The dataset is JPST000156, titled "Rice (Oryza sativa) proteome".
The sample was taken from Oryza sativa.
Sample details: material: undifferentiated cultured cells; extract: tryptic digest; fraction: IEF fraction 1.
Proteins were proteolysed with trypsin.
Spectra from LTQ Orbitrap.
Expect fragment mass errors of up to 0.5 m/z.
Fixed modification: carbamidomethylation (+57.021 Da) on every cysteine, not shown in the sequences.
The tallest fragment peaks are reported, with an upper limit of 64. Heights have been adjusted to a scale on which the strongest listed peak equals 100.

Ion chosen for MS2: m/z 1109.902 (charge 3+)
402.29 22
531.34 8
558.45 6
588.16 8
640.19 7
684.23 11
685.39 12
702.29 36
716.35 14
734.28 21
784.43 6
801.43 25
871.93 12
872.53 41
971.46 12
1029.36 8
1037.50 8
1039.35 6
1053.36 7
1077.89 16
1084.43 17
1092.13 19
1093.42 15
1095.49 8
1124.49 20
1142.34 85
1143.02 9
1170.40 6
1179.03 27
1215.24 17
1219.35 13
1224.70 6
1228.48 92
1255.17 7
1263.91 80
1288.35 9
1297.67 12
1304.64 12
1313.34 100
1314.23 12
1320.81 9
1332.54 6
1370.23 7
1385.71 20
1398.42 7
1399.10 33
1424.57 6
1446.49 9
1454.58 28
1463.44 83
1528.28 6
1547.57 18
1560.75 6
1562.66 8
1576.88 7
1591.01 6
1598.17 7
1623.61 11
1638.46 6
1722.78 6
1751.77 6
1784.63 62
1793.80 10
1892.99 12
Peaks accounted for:
y4	402.29
y5	531.34
y6	588.16
y7-H2O	684.23
y7-NH3	685.39
y7	702.29
b8-H2O	716.35
b8	734.28
y8-NH3	784.43
y8	801.43
y9	872.53
y10	971.46
b11	1029.36
y11	1084.43
y22²⁺	1093.42
b12-H2O	1124.49
b12	1142.34
b24²⁺	1179.03
b25²⁺	1228.48
b26-H2O²⁺	1255.17
b26²⁺	1263.91
y26²⁺ or y13-NH3	1297.67
b27-H2O²⁺	1304.64
b27²⁺	1313.34
b29²⁺	1399.10
b16	1424.57
b30²⁺	1463.44
b32²⁺	1547.57
y15	1576.88
b19	1751.77
Possible sequences:
* LGYGAQGSPPTIPGGATLIFDTELVAVNGEPASK: 0.90
PTMs: none | Elemental formula: C149H235N37O49 | Matched intensity: 69% | Cleavages seen: 14 of 33 | Organism: Oryza sativa | Measured neutral mass: 3326.684 Da